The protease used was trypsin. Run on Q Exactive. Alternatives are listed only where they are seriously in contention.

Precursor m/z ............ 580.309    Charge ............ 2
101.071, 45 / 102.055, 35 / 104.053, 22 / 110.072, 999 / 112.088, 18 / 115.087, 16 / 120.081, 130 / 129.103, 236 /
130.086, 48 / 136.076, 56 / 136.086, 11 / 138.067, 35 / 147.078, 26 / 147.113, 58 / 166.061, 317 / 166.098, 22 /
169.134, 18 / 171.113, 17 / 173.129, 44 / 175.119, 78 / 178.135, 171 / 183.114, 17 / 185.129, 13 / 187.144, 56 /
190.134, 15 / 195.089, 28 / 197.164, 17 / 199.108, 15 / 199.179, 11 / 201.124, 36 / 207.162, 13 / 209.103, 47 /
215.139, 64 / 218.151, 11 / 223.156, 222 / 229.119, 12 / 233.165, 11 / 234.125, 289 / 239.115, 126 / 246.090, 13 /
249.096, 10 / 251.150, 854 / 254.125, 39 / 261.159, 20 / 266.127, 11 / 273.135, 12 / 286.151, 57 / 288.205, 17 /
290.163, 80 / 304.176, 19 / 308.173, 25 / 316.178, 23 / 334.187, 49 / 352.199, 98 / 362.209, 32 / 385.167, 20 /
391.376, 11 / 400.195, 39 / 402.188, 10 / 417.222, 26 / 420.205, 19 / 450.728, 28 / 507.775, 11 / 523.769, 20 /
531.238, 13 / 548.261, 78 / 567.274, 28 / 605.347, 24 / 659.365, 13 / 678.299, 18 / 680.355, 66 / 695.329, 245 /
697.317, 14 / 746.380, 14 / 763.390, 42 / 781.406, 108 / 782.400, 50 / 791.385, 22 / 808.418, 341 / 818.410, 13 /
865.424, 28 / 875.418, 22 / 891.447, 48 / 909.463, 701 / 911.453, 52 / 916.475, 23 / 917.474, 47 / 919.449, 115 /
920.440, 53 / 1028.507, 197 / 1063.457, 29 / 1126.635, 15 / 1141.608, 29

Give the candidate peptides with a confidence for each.
LHTLFMNRQ
Probability: 0.99

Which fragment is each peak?
147.078 = y1 | 417.222 = y3 | 548.261 = y4 | 695.329 = y5 | 808.418 = y6 | 909.463 = y7 | 523.769 = y8^2+ | 251.150 = b2 | 352.199 = b3 | 286.151 = y2-NH3 | 400.195 = y3-NH3 | 531.238 = y4-NH3 | 678.299 = y5-NH3 | 791.385 = y6-NH3 | 891.447 = y7-H2O | 1028.507 = y8-H2O | 334.187 = b3-H2O | 223.156 = a2 | 187.144 = internal TL-CO | 215.139 = internal TL | 233.165 = internal LF-CO | 239.115 = internal HT | 246.090 = internal MN | 261.159 = internal LF | 362.209 = internal TLF | 101.071 = immonium Q | 104.053 = immonium M | 110.072 = immonium H | 112.088 = immonium R-NH3 | 120.081 = immonium F